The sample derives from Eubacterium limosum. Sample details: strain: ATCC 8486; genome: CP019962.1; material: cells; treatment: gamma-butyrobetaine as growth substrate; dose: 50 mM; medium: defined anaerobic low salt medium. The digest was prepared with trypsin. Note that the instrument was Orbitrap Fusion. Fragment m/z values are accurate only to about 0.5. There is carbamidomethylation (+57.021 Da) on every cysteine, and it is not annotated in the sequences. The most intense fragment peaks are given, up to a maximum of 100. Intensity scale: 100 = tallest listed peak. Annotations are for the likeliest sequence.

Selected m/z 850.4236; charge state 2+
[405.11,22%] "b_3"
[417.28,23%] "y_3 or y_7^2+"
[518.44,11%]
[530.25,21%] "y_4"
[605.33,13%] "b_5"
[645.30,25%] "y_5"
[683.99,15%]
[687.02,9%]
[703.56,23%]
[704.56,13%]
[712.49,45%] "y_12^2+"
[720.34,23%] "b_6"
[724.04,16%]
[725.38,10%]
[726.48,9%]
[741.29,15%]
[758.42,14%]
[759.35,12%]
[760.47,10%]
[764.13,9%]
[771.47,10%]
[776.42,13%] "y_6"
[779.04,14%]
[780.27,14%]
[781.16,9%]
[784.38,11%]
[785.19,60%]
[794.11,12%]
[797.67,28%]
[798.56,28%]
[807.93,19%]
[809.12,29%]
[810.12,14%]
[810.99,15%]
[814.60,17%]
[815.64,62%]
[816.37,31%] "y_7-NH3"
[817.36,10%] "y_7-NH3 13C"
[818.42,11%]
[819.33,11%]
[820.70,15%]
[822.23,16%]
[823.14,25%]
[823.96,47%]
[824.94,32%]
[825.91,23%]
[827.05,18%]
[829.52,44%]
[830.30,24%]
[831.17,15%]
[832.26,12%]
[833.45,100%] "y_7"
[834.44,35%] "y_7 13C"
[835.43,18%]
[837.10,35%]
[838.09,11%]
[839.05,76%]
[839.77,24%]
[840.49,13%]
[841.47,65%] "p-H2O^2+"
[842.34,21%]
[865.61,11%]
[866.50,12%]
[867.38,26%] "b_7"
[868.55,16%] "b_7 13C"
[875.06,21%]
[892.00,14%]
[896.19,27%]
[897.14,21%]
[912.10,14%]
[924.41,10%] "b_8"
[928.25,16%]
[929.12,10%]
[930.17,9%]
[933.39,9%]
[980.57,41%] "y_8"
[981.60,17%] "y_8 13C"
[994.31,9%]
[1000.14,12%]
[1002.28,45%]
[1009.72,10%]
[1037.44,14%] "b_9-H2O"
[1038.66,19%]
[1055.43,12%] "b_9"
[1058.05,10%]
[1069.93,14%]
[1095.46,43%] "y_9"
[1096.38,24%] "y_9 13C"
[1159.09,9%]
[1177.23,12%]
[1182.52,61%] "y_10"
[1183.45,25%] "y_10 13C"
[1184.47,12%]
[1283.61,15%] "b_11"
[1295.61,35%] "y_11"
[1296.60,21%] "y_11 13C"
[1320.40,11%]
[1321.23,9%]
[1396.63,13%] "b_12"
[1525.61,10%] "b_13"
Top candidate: IYQLSDFGMDIIER, probability 99%
Calculated monoisotopic mass: 1698.8287 Da; Error: +2.3 ppm; Bonds covered: 12 of 13; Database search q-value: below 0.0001; Protein's organism: Eubacterium limosum